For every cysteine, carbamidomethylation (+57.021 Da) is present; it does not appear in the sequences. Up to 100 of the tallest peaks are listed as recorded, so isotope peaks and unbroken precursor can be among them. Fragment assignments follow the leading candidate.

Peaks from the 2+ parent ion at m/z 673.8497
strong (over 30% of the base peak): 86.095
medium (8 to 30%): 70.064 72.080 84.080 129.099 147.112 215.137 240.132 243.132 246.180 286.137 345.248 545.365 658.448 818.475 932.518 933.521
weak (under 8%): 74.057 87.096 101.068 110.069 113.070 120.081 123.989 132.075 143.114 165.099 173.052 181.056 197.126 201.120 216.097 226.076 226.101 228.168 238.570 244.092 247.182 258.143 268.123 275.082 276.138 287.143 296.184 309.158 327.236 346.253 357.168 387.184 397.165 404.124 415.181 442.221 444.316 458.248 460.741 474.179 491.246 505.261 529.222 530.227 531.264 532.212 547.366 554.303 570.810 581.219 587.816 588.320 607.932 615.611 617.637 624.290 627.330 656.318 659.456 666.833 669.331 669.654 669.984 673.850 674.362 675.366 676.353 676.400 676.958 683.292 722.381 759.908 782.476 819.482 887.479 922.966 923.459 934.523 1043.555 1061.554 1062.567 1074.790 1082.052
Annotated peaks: immonium V 72.080, immonium K-NH3 84.080, immonium L/I 86.095, y1 147.112, b2 173.052, int(LT-H2O) 197.126, int(LT) 215.137, int(EN-CO) 216.097, y2-H2O 228.168, int(IE) 243.132, int(EN) 244.092, y2 246.180, y2 13C 247.182, a3 258.143, int(NC) 275.082, b3 286.137, b3 13C 287.143, y3-H2O 327.236, y3 345.248, y3 13C 346.253, a4 387.184, b4-H2O 397.165, int(ENC) 404.124, b4 415.181, y4 444.316, y8-NH3++ 458.248, b5 529.222, y5 545.365, y6 658.448, y6 13C 659.456, p++ 673.850, y7 818.475, y7 13C 819.482, y8 932.518, y8 13C 933.521, y8 13C2 934.523, y9-H2O 1043.555, y9 1061.554
Top candidate: GDIENCLTVVVK, 99%
Modifications: only the fixed ones
Monoisotopic mass: 1345.6912 Da
Mass error: -4.7 ppm
Cleavages seen: 10 of 11
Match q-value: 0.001
Precursor neutral mass: 1345.685 Da
Residues the ladder does not order: G1-D2

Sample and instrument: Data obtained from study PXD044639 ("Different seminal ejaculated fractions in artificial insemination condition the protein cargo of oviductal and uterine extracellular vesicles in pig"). The sample was obtained from Sus scrofa domesticus. Conditions of this sample: strain: Large White x Landrace crossbred sows; time: day 6 after onset of estrus or insemination; method: Agilent 6550 Q-TOF, reversed-phase C18, positive ESI, auto MS/MS. Protease: trypsin. Fragmentation | CID.